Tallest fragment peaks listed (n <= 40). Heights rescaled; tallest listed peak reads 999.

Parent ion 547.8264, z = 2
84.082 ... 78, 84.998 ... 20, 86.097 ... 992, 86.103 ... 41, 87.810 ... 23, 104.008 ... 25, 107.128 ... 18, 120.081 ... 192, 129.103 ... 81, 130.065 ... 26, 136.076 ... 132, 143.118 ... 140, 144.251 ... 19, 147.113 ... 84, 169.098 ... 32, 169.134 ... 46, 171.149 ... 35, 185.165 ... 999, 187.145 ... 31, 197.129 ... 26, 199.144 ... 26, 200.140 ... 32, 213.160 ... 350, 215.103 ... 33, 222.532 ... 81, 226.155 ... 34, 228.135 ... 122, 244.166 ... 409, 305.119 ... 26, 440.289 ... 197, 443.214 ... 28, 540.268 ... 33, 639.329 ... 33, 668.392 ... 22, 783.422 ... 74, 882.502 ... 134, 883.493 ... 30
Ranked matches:
1. LVVDLDPVPK [99%]
Modified residues: none
Intensity explained: 78%
Cleavages seen: 6 of 9
Source protein: Phosphopantothenate-cysteine ligase (SMACR_05243, A0A8S8ZTD0)
Position in protein: 274-283
Organism: Sordaria macrospora
Stretches of unproven order: L1-V2, L5-D6, P7-V8
Ions assigned: a2 (185.165), imm(L/I) (86.097), y2 (244.166), b2 (213.160), y4 (440.289), y8 (882.502), y1 (147.113), y1-H2O (129.103), imm(K-NH3) (84.082), y7 (783.422), internal PV-CO (169.134), internal VV-CO (171.149), y2-H2O (226.155), internal VD (215.103), internal VDLD (443.214), internal VV (199.144), internal PV (197.129), y6 (668.392)

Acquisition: Sample from Sordaria macrospora. Sample conditions: material: mycelium, biotin affinity-enriched proteins; medium: Biomalt maize medium. Proteins were proteolysed with trypsin. These spectra were measured on Q Exactive HF. Fragments with a clear isotope pattern were recalculated as singly charged ions.